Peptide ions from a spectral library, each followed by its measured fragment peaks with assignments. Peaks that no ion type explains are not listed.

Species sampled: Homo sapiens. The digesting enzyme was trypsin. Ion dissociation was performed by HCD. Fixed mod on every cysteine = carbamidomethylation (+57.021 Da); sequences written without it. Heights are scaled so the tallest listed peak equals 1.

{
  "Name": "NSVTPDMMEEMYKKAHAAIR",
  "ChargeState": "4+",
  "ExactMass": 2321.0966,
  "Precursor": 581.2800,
  "peak_list": {"102.055": [0.227, "imm. E"],"104.053": [0.194, "imm. M"],"110.071": [0.454, "imm. H"],"136.076": [1.000, "imm. Y"],"158.092": [0.087, "y1-NH3"],"174.087": [0.254, "a2"],"175.119": [0.546, "y1"],"184.072": [0.075, "b2-H2O"],"202.082": [0.242, "b2"],"283.141": [0.186, "b3-H2O"],"284.124": [0.076, "b3-NH3"],"288.202": [0.076, "y2"],"301.152": [0.155, "b3"],"314.134": [0.110, "internal TPD"],"344.127": [0.159, "internal PDM"],"359.239": [0.076, "y3"],"390.130": [0.123, "internal MEE"],"430.277": [0.201, "y4"],"529.314": [0.095, "y9^2"],"567.335": [0.304, "y5"],"594.836": [0.086, "y10^2"],"638.373": [0.396, "y6"],"640.975": [0.093, "y16^3"],"659.357": [0.114, "y11^2"],"723.876": [0.142, "y12^2"],"749.435": [0.151, "y7-NH3"],"766.471": [0.403, "y7"],"789.399": [0.216, "y13^2"],"854.916": [0.131, "y14^2"],"894.569": [0.151, "y8"],"912.430": [0.200, "y15^2"],"1057.627": [0.167, "y9"]}
}
Certainty: 99%

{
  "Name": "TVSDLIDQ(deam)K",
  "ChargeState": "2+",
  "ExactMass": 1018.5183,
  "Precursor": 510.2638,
  "peak_list": {"129.102": [0.147, "y1-H2O"],"130.086": [0.016, "y1-NH3"],"147.113": [0.047, "y1"],"173.129": [1.000, "a2"],"201.123": [0.311, "b2"],"229.119": [0.014, "internal DL"],"258.145": [0.064, "y2-H2O"],"276.156": [0.106, "y2"],"316.152": [0.017, "internal SDL"],"391.185": [0.043, "y3"],"429.238": [0.011, "internal SDLI"],"504.267": [0.022, "y4"],"617.352": [0.055, "y5"],"732.381": [0.015, "y6"],"819.410": [0.550, "y7"]}
}
Certainty: 90%

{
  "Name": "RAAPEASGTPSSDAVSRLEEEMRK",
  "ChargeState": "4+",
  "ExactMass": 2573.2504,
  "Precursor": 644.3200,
  "peak_list": {"102.055": [0.154, "imm. E"],"129.102": [1.000, "y1-H2O"],"130.086": [0.163, "y1-NH3"],"147.113": [0.224, "y1"],"240.133": [0.087, "internal AAP"],"263.139": [0.168, "b5^2"],"298.661": [0.050, "b6^2"],"299.182": [0.172, "b3"],"333.172": [0.120, "b7-H2O^2"],"421.212": [0.056, "b9^2"],"434.256": [0.112, "y3"],"525.277": [0.418, "b5"],"578.620": [0.105, "y15^3"],"589.304": [0.064, "y9^2"],"596.315": [0.238, "b6"],"674.356": [0.191, "y11^2"],"683.344": [0.107, "b7"],"692.343": [0.056, "y5"],"731.872": [0.065, "y12^2"],"740.368": [0.276, "b8"],"775.381": [0.133, "y13^2"],"803.376": [0.202, "y6-H2O"],"813.421": [0.155, "a9"],"818.901": [0.224, "y14^2"],"841.416": [0.167, "b9"],"858.418": [0.069, "y15-H2O^2"],"858.919": [0.086, "y15-NH3^2"],"867.427": [0.539, "y15^2"],"937.456": [0.056, "y17-H2O^2"],"946.456": [0.057, "y17^2"]}
}
Certainty: 99%

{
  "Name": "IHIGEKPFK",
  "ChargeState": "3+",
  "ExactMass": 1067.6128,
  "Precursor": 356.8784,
  "peak_list": {"102.055": [0.031, "imm. E"],"110.072": [0.748, "imm. H"],"120.081": [0.415, "imm. F"],"129.102": [1.000, "y1-H2O"],"130.087": [0.164, "y1-NH3"],"147.113": [0.213, "y1"],"159.077": [0.055, "internal GE-CO"],"171.113": [0.021, "internal IG"],"187.071": [0.021, "internal GE"],"196.121": [0.172, "y3^2"],"217.134": [0.195, "internal PF-CO"],"223.155": [0.437, "a2"],"245.129": [0.125, "internal PF"],"251.150": [0.668, "b2"],"276.168": [0.022, "y2-H2O"],"294.181": [0.194, "y2"],"319.183": [0.199, "y8^3"],"353.200": [0.081, "y6^2"],"364.235": [0.061, "b3"],"373.225": [0.070, "y3-H2O"],"391.233": [0.491, "y3"],"409.742": [0.092, "y7^2"],"437.211": [0.097, "internal HIGE"],"478.271": [0.249, "y8^2"],"519.327": [0.066, "y4"],"522.302": [0.022, "a5"],"550.299": [0.061, "b5"],"705.393": [0.292, "y6"],"818.474": [0.068, "y7"]}
}
Certainty: 90%
Alternatives: LHIGEKPFK (5%)

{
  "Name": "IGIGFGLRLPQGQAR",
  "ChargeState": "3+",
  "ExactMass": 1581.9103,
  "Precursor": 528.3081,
  "peak_list": {"120.081": [0.042, "imm. F"],"143.118": [0.056, "a2"],"171.112": [0.088, "b2"],"175.119": [0.058, "y1"],"228.133": [0.028, "internal GIG"],"262.117": [0.015, "internal GFG"],"375.201": [0.014, "internal GIGF"],"431.235": [0.013, "y4"],"463.271": [0.013, "y8^2"],"519.809": [0.052, "y9^2"],"522.305": [0.030, "parent-H2O^3"],"548.321": [0.303, "y10^2"],"621.854": [0.250, "y11^2"],"641.853": [0.038, "y12-NH3^2"],"650.365": [1.000, "y12^2"],"656.345": [0.134, "y6"],"706.907": [0.192, "y13^2"],"726.902": [0.031, "y14-NH3^2"],"735.417": [0.628, "y14^2"],"769.428": [0.063, "y7"],"908.506": [0.016, "y8-NH3"],"1078.607": [0.012, "y10-NH3"]}
}
Certainty: 99%